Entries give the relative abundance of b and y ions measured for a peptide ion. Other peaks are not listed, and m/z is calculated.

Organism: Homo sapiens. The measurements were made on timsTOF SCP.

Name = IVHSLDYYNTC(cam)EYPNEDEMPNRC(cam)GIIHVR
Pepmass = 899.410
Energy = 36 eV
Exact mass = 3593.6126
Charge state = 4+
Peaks
[350.219, 52.44%] [b3]
[437.251, 37.70%] [b4]
[496.248, 37.70%] [b8^2]
[550.335, 40.16%] [b5]
[603.793, 59.03%] [b10^2]
[611.335, 42.63%] [y10^2]
[665.362, 33.62%] [b6]
[676.856, 66.41%] [y11^2]
[694.436, 35.25%] [y6]
[741.377, 58.20%] [y12^2]
[748.330, 50.83%] [b12^2]
[798.890, 36.06%] [y13^2]
[828.425, 43.43%] [b7]
[829.861, 20.50%] [b13^2]
[863.412, 62.30%] [y14^2]
[920.433, 100.00%] [y15^2]
[968.959, 61.47%] [y16^2]
[991.488, 50.83%] [b8]
[1050.491, 40.99%] [y17^2]
[1105.531, 31.96%] [b9]
[1115.012, 64.75%] [y18^2]
[1195.028, 45.90%] [y19^2]
[1206.579, 25.42%] [b10]

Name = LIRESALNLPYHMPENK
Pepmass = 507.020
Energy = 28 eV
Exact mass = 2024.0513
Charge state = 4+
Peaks
[261.156, 22.91%] [y2]
[390.198, 34.38%] [y3]
[487.251, 29.17%] [y4]
[508.237, 50.00%] [y8^2]
[564.779, 100.00%] [y9^2]
[618.292, 47.92%] [y5]
[670.388, 42.70%] [b6]
[755.350, 70.85%] [y6]
[897.515, 25.00%] [b8]
[1015.467, 22.91%] [y8]

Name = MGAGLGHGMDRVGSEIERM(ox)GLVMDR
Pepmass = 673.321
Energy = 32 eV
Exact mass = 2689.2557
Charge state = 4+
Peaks
[260.106, 87.35%] [b3]
[317.128, 68.95%] [b4]
[430.212, 10.35%] [b5]
[487.233, 62.06%] [b6]
[618.315, 52.88%] [y10^2]
[620.290, 59.77%] [b13^2]
[624.292, 10.35%] [b7]
[663.806, 82.76%] [b14^2]
[681.314, 54.00%] [b8]
[726.353, 79.30%] [y12^2]
[728.327, 74.71%] [b15^2]
[754.863, 55.18%] [y13^2]
[804.398, 52.88%] [y14^2]
[837.396, 24.13%] [y7]
[849.390, 74.71%] [b17^2]
[993.497, 56.30%] [y8]
[1122.539, 100.00%] [y9]

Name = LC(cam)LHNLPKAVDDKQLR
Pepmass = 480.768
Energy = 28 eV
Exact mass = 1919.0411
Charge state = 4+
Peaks
[272.682, 63.13%] [y4^2]
[274.122, 28.30%] [b2]
[288.203, 42.11%] [y2]
[330.195, 65.77%] [y5^2]
[416.262, 24.34%] [y3]
[437.243, 73.68%] [y7^2]
[472.762, 40.14%] [y8^2]
[488.773, 50.00%] [b8^2]
[524.292, 25.66%] [b9^2]
[536.809, 62.50%] [y9^2]
[544.357, 100.00%] [y4]
[573.826, 32.23%] [b10^2]
[585.336, 53.96%] [y10^2]
[631.340, 39.48%] [b11^2]
[638.308, 47.36%] [b5]
[659.383, 41.46%] [y5]
[698.899, 32.89%] [y12^2]
[751.392, 39.48%] [b6]
[767.428, 23.02%] [y13^2]
[774.410, 45.39%] [y6]
[848.445, 13.82%] [b7]
[873.472, 30.27%] [b15^2]
[873.479, 34.20%] [y7]
[944.516, 45.39%] [y8]
[1169.664, 14.48%] [y10]

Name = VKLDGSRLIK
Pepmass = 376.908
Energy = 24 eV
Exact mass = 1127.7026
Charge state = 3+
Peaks
[260.197, 56.59%] [y2]
[337.221, 73.58%] [y6^2]
[373.281, 58.50%] [y3]
[378.722, 79.25%] [b7^2]
[394.735, 93.41%] [y7^2]
[451.277, 56.59%] [y8^2]
[456.282, 39.62%] [b4]
[515.324, 92.43%] [y9^2]
[529.382, 42.46%] [y4]
[616.414, 40.58%] [y5]
[673.436, 100.00%] [y6]
[756.436, 53.76%] [b7]
[788.462, 83.98%] [y7]
[901.547, 72.66%] [y8]

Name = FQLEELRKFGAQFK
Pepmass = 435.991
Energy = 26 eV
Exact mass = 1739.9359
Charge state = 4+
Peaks
[276.134, 100.00%] [b2]
[294.181, 89.99%] [y2]
[491.285, 68.55%] [y8^2]
[547.827, 67.14%] [y9^2]
[550.298, 54.30%] [y5]
[612.348, 60.01%] [y10^2]
[676.870, 34.28%] [y11^2]
[697.367, 50.00%] [y6]
[733.412, 98.58%] [y12^2]

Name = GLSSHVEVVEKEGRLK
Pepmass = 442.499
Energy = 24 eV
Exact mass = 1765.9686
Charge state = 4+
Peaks
[258.145, 66.65%] [b3]
[260.197, 75.29%] [y2]
[365.732, 62.94%] [y6^2]
[473.319, 76.56%] [y4]
[482.236, 62.94%] [b5]
[602.362, 69.14%] [y5]
[643.377, 81.49%] [y11^2]
[711.907, 100.00%] [y12^2]
[730.457, 11.11%] [y6]
[859.500, 50.63%] [y7]
[958.568, 24.69%] [y8]

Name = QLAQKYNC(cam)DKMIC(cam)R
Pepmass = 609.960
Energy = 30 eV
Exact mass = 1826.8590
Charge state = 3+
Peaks
[242.150, 29.57%] [b2]
[313.187, 23.27%] [b3]
[335.150, 38.35%] [y2]
[354.188, 43.41%] [y5^2]
[448.234, 29.57%] [y3]
[491.717, 40.87%] [y7^2]
[548.738, 40.87%] [y8^2]
[579.274, 37.74%] [y4]
[630.270, 67.92%] [y9^2]
[690.824, 71.04%] [b11^2]
[694.318, 100.00%] [y10^2]
[707.369, 25.15%] [y5]
[758.347, 62.89%] [y11^2]
[793.865, 37.11%] [y12^2]
[822.396, 32.71%] [y6]
[850.407, 27.66%] [y13^2]
[982.427, 23.90%] [y7]
[1096.470, 28.30%] [y8]

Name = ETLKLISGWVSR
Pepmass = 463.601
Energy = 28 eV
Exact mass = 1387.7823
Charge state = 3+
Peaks
[231.098, 25.39%] [b2]
[262.151, 69.43%] [y2]
[361.219, 56.49%] [y3]
[472.277, 33.15%] [b4]
[547.299, 11.40%] [y4]
[585.361, 13.48%] [b5]
[604.320, 100.00%] [y5]
[691.352, 38.33%] [y6]
[698.445, 14.50%] [b6]

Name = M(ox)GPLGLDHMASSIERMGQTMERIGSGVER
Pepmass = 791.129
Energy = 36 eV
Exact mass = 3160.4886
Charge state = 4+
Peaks
[302.117, 46.46%] [b3]
[304.162, 29.30%] [y2]
[415.201, 59.62%] [b4]
[437.249, 100.00%] [y8^2]
[472.222, 10.10%] [b5]
[547.283, 42.43%] [y5]
[567.290, 79.79%] [y10^2]
[585.307, 55.57%] [b6]
[604.305, 49.49%] [y6]
[700.333, 38.38%] [b7]
[717.389, 45.46%] [y7]
[775.874, 68.70%] [y14^2]
[806.385, 61.62%] [b15^2]
[837.392, 33.33%] [b8]
[873.490, 66.65%] [y8]
[918.446, 58.59%] [y16^2]
[964.445, 36.35%] [b18^2]

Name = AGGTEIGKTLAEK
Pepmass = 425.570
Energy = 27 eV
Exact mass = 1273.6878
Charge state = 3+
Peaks
[276.155, 26.78%] [y2]
[287.135, 82.13%] [b4]
[347.193, 49.10%] [y3]
[430.266, 66.94%] [y8^2]
[460.277, 100.00%] [y4]
[545.311, 22.33%] [y10^2]
[561.324, 10.71%] [y5]
[573.822, 71.44%] [y11^2]
[602.333, 56.25%] [y12^2]
[689.419, 49.10%] [y6]
[746.441, 16.97%] [y7]
[859.525, 48.22%] [y8]
[988.567, 52.69%] [y9]

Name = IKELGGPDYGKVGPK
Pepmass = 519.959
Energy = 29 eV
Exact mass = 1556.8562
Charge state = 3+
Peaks
[301.187, 46.78%] [y3]
[371.229, 8.26%] [b3]
[374.721, 27.51%] [y7^2]
[400.255, 82.57%] [y4]
[480.761, 47.71%] [y9^2]
[509.272, 38.53%] [y10^2]
[537.783, 60.55%] [y11^2]
[585.372, 100.00%] [y6]
[594.325, 77.05%] [y12^2]
[598.356, 64.21%] [b6]
[657.856, 43.12%] [b13^2]
[658.846, 75.24%] [y13^2]
[722.893, 68.80%] [y14^2]
[748.435, 49.54%] [y7]
[810.436, 11.93%] [b8]
[863.462, 49.54%] [y8]
[1017.536, 55.03%] [y10]
[1074.558, 22.94%] [y11]

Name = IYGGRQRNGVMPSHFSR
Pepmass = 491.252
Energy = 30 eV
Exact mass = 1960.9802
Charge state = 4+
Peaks
[262.151, 27.44%] [y2]
[277.155, 56.64%] [b2]
[317.159, 78.76%] [y5^2]
[409.219, 39.82%] [y3]
[416.233, 73.44%] [b7^2]
[431.205, 56.64%] [y7^2]
[480.740, 64.60%] [y8^2]
[501.765, 79.64%] [b9^2]
[546.278, 71.68%] [y4]
[547.299, 54.00%] [b5]
[551.299, 84.96%] [b10^2]
[616.819, 100.00%] [b11^2]
[633.310, 84.08%] [y5]
[708.352, 38.06%] [y12^2]
[708.862, 9.74%] [b13^2]
[730.363, 63.72%] [y6]
[861.404, 43.36%] [y7]
[1101.591, 33.62%] [b10]